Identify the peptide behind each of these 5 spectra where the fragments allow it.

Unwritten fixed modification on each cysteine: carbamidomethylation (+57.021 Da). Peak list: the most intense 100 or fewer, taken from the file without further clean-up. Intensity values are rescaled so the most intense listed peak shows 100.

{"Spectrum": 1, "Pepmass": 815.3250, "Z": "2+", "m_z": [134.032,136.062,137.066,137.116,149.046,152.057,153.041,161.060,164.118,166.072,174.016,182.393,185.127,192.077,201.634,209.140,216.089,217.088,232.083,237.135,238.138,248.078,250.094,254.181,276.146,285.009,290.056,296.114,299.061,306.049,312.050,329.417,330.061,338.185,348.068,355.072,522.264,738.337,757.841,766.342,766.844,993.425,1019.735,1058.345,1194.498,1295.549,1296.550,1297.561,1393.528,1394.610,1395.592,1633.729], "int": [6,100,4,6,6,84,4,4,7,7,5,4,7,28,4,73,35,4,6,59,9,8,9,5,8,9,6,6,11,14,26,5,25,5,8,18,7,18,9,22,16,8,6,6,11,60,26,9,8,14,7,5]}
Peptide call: HVTSNAS(+79.97)DSESSYR(+10.01) - 80%; else HVTS(+79.97)NASDSESSYR(+10.01) - 15%
Positional isomers that this scan does not fully resolve.
Taxon: Homo sapiens
Annotated peaks (first sequence):
185.127	y1 +R(+10.01)
522.264	y4 +SSY
738.337	y6 +SE
1393.528	y12
237.135	b2 +HV
338.185	b3 +T
993.425	y9-H3PO4
1194.498	y11-H3PO4
1295.549	y12-H3PO4
1394.610	y13-H3PO4
209.140	a2
766.342	precursor-H3PO4++
238.138	b2 isotope
766.844	precursor-H3PO4++ isotope
1296.550	y12-H3PO4 isotope
1297.561	y12-H3PO4 2nd isotope
1395.592	y13-H3PO4 isotope

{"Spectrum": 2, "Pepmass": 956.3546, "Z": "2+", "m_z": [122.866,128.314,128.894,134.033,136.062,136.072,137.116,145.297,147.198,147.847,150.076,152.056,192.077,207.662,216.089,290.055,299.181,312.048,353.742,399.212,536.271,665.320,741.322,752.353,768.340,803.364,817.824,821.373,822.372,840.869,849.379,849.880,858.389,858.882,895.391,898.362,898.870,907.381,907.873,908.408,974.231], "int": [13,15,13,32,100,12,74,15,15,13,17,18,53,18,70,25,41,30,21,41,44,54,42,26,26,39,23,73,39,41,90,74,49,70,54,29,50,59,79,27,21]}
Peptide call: none found

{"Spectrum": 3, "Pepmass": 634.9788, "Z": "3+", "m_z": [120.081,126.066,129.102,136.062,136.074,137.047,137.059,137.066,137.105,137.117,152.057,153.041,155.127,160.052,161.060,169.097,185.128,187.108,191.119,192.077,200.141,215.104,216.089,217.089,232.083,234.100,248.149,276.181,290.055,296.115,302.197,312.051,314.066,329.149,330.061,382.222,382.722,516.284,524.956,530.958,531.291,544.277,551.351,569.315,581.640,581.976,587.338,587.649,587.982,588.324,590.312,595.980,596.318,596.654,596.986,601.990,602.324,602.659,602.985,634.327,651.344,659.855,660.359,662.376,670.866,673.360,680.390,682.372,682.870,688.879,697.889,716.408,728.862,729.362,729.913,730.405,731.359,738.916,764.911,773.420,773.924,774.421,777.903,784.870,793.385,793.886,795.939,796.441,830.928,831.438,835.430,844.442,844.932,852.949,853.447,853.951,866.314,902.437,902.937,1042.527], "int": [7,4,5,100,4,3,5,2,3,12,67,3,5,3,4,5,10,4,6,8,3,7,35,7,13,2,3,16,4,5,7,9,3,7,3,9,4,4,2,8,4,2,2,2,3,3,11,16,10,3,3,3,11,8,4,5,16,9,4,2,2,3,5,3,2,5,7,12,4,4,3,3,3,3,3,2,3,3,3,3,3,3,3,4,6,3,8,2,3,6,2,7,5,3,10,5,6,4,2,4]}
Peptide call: VDNLTYR(+10.01)TS(+79.97)PDSLR(+10.01)R(+10.01) - 80%; else VDNLTYR(+10.01)T(+79.97)SPDSLR(+10.01)R(+10.01) - 10%; else VDNLT(+79.97)YR(+10.01)TSPDSLR(+10.01)R(+10.01) - 5%
Positional isomers that this scan does not fully resolve.
Taxon: Homo sapiens
Annotated peaks (first sequence):
185.128	y1 +R(+10.01)
551.351	y4 +SLR(+10.01)
276.181	y4++
382.222	y6++ +PD
731.359	y11++
844.932	y13++ +NL
902.437	y14++ +D
215.104	b2 +VD
329.149	b3 +N
682.372	y11-H3PO4++
738.916	y12-H3PO4++
795.939	y13-H3PO4++
853.447	y14-H3PO4++
1042.527	b9-H3PO4
187.108	a2
602.324	precursor-H3PO4+++
136.074	immonium Y
382.722	y6++ isotope
602.659	precursor-H3PO4+++ isotope
602.985	precursor-H3PO4+++ 2nd isotope
682.870	y11-H3PO4++ isotope
796.441	y13-H3PO4++ isotope
853.951	y14-H3PO4++ isotope
902.937	y14++ isotope

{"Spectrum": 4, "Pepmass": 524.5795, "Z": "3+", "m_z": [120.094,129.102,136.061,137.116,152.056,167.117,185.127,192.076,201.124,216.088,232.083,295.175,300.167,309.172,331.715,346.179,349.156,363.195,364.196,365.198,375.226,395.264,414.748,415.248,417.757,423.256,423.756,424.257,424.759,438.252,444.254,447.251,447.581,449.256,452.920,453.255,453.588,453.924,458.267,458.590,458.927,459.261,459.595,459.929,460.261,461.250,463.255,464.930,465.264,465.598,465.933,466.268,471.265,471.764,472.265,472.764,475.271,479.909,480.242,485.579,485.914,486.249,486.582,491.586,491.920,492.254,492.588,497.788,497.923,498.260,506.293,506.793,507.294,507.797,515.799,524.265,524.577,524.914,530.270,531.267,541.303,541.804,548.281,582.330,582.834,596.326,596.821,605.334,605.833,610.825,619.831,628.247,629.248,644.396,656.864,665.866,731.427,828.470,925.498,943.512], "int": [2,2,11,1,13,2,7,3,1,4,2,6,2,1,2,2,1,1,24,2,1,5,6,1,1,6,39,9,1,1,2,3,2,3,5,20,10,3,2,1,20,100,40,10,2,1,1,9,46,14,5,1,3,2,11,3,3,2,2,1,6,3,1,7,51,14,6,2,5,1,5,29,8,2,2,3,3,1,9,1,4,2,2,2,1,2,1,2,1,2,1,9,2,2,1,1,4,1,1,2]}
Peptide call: R(+10.01)QS(+79.97)PS(+79.97)PSTR(+10.01)PIR(+10.01) - 70%; else R(+10.01)QS(+79.97)PSPS(+79.97)TR(+10.01)PIR(+10.01) - 25%
Positional isomers that this scan does not fully resolve.
Taxon: Homo sapiens
Annotated peaks (first sequence):
185.127	y1 +R(+10.01)
395.264	y3 +PI
331.715	y5++ +TR(+10.01)
375.226	y6++ +S
423.756	y7++ +P
295.175	b2 +R(+10.01)Q
167.117	y1-H2O
414.748	y7-H2O++
458.267	y8-H3PO4++
506.793	y9-H3PO4++
364.196	b3-H3PO4
461.250	b4-H3PO4
628.247	b5-H3PO4
491.920	precursor-H3PO4+++
524.577	precursor+++
365.198	b3-H3PO4 isotope
415.248	y7-H2O++ isotope
424.257	y7++ isotope
424.759	y7++ 2nd isotope
492.254	precursor-H3PO4+++ isotope
492.588	precursor-H3PO4+++ 2nd isotope
507.294	y9-H3PO4++ isotope
507.797	y9-H3PO4++ 2nd isotope
524.914	precursor+++ isotope
629.248	b5-H3PO4 isotope

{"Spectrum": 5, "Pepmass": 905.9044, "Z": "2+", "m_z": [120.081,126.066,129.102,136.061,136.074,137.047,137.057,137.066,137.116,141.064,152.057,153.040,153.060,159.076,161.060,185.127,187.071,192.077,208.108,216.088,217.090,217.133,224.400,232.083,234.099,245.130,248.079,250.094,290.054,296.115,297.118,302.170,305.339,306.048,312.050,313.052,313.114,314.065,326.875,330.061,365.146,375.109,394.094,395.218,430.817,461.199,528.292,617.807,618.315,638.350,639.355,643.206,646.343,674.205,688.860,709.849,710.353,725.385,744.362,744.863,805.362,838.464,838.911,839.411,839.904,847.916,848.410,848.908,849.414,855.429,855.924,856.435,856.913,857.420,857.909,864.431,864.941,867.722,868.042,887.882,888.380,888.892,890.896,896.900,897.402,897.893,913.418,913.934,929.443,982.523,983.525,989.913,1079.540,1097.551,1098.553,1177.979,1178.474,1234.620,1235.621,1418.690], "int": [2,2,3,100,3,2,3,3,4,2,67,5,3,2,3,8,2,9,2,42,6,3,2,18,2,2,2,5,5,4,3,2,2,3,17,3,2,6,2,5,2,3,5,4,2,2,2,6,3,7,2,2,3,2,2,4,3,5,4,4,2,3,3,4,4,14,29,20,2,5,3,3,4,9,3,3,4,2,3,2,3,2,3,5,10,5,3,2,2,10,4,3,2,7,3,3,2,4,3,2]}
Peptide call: QPS(+79.97)PSHDGSLSPLQDR(+10.01) - 99%
Intensity explained: 20%
Taxon: Homo sapiens
Annotated peaks:
185.127	y1 +R(+10.01)
638.350	y5
725.385	y6 +S
838.464	y7 +L
982.523	y9 +GS
1097.551	y10 +D
1234.620	y11 +H
617.807	y11++
1418.690	y13 +PS
709.849	y13++
1079.540	y10-H2O
744.362	y14-H3PO4++
208.108	b2-H2O
375.109	b3-H2O
856.913	precursor-H3PO4++
896.900	precursor-H2O++
897.402	precursor-NH3++
618.315	y11++ isotope
639.355	y5 isotope
710.353	y13++ isotope
744.863	y14-H3PO4++ isotope
857.420	precursor-H3PO4++ isotope
857.909	precursor-H3PO4++ 2nd isotope
897.893	precursor-NH3++ isotope
983.525	y9 isotope
1098.553	y10 isotope
1235.621	y11 isotope

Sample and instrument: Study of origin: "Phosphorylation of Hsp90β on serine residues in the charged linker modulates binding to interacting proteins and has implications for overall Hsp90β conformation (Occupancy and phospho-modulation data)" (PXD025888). Species sampled: Homo sapiens. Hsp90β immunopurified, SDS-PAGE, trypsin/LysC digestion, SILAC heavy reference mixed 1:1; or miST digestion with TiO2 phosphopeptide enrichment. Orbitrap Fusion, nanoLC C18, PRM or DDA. Instrument = Orbitrap Fusion.